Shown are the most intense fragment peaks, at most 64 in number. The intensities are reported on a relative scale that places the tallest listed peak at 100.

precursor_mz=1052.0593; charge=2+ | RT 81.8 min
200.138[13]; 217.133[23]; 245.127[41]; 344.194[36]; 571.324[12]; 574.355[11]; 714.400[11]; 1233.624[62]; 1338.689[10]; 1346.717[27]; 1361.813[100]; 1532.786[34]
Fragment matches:
574.355 → y6
1233.624 → y12
1346.717 → y13 +L
1532.786 → y14 +W
571.324 → b5
200.138 → a2
217.133 → int(PF-CO)
245.127 → int(PF)
344.194 → int(PFV)
Best candidate: NLPFVWLSSEENIGSGLLK
How sure: 60%
Neutral mass: 2102.104 Da

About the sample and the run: Sample species: Saccharomyces cerevisiae. The study tests whether N-terminal acetyltransferases NatA, NatB and NatC bind translating ribosomes that make specific sets of proteins, especially mitochondrial precursors for NatC. Protein A-tagged catalytic subunits (Ard1p, Nat3p, Mak3p) were immunoprecipitated by selective translating ribosome affinity purification, with an untagged strain as control. Co-purified proteins were identified by label-free LC-MS/MS in two independent experiments. IgG affinity purification of protein A-tagged NAT subunits with ribosomes; overnight trypsin digestion; nanoLC C18 50 cm column, 98 min gradient; Q Exactive Plus, positive mode, Top20 data-dependent HCD. Conditions of this sample: strain: BY4741; material: cells; genotype: NAT3-protein A tagged; treatment: bait Nat3p (NatB); extract: IgG affinity purification of translating ribosomes (sel-TRAP). Cleaved with trypsin. The peptide ions were fragmented by HCD.